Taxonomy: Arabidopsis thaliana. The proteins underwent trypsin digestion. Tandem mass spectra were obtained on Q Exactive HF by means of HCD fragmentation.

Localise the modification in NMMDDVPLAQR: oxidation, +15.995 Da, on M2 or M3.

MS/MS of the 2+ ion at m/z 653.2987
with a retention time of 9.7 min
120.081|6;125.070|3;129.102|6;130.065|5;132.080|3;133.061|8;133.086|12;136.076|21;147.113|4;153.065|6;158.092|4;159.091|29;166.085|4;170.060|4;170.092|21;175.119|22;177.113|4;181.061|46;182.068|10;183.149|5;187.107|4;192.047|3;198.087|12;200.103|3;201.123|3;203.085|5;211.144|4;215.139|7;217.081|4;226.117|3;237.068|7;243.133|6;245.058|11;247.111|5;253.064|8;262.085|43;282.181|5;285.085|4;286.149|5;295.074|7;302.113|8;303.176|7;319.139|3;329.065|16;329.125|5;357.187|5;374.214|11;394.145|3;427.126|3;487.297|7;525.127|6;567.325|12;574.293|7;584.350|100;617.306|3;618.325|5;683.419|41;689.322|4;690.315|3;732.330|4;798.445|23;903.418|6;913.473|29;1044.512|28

Placement on M2 fits b2 at 262.085 and y9 at 1044.512; placement on M3 does not. M2 carries the modification: NM[Oxidation]MDDVPLAQR.

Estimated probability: 0.99
Peaks accounted for: {"y1-NH3": 158.092, "y1": 175.119, "int(PL-CO)": 183.149, "b2-CH4SO": 198.087, "int(AQ)": 200.103, "int(PL)": 211.144, "b2-NH3": 245.058, "b2": 262.085, "int(PLA)": 282.181, "y2-NH3": 286.149, "y2": 303.176, "b3-CH4SO": 329.125, "y3-NH3": 357.187, "y3": 374.214, "y4": 487.297, "y5-NH3": 567.325, "y5": 584.350, "y6": 683.419, "y7": 798.445, "y8": 913.473, "y9": 1044.512}